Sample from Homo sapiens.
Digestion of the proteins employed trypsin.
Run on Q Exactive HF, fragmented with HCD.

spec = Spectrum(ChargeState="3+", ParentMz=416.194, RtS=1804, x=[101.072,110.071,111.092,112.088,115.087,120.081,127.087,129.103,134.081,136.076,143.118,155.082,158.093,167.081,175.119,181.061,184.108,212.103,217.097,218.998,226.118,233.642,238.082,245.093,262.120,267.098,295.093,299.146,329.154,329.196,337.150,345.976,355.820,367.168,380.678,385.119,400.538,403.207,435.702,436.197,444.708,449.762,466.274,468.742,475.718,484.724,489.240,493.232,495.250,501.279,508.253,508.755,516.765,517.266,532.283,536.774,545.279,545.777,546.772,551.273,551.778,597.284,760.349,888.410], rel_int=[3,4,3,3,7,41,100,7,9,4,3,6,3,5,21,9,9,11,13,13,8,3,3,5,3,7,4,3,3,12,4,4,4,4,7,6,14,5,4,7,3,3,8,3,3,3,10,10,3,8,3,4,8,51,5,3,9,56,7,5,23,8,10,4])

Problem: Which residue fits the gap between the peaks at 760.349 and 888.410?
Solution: A difference of 128.061 is observed; it matches glutamine (Q), residue mass 128.059.

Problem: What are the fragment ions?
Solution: 101.072 = immonium Q; 110.071 = immonium H; 112.088 = immonium R-NH3; 120.081 = immonium F; 136.076 = immonium Y; 158.093 = y1-NH3; 175.119 = y1; 245.093 = b2-NH3; 262.120 = b2; 299.146 = y4²⁺; 380.678 = y5²⁺; 403.207 = y3; 436.197 = y6-NH3²⁺; 444.708 = y6²⁺; 484.724 = y7-NH3²⁺; 493.232 = y7²⁺; 597.284 = y4; 760.349 = y5; 888.410 = y6

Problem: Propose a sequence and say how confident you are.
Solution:
  FNPQYH(cam)NNR, 90%